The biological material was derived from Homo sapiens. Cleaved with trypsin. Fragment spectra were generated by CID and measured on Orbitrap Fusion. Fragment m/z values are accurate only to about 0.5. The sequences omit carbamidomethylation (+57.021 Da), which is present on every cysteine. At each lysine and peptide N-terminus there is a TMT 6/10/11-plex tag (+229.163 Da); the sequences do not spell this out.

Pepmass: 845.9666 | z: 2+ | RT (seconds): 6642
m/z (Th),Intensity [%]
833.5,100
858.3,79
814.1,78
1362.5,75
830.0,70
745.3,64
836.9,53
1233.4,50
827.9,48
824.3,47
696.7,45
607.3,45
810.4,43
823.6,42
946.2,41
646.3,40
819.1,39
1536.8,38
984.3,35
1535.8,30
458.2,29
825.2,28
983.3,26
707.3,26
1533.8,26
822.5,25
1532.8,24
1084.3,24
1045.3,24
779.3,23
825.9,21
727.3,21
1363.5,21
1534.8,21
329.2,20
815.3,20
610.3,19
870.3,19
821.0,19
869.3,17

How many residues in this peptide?
13 residues.

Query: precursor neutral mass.
1689.919 Da, found by subtracting 1.00728 from the m/z and multiplying the difference by 2.

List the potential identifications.
VESTVIPESTIMR, confident, 99%

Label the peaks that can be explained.
833.5 y7; 858.3 b6; 1362.5 y12; 745.3 b5; 836.9 parent-18^2; 1233.4 y11; 607.3 y5; 946.2 y8; 646.3 b4; 458.2 b2; 1084.3 b8; 1045.3 y9; 727.3 b5-18; 1363.5 y12 isotope; 329.2 b1; 815.3 y7-18

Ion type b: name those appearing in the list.
b1, b2, b4, b5, b6 and b8.

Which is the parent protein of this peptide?
A-kinase anchor protein 9 (AKAP9, Q99996), residues 73 to 85.

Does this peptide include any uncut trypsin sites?
No missed sites.

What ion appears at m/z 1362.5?
The ion y12 accounts for m/z 1362.5: the last 12 residues (ESTVIPESTIMR), charge 1+.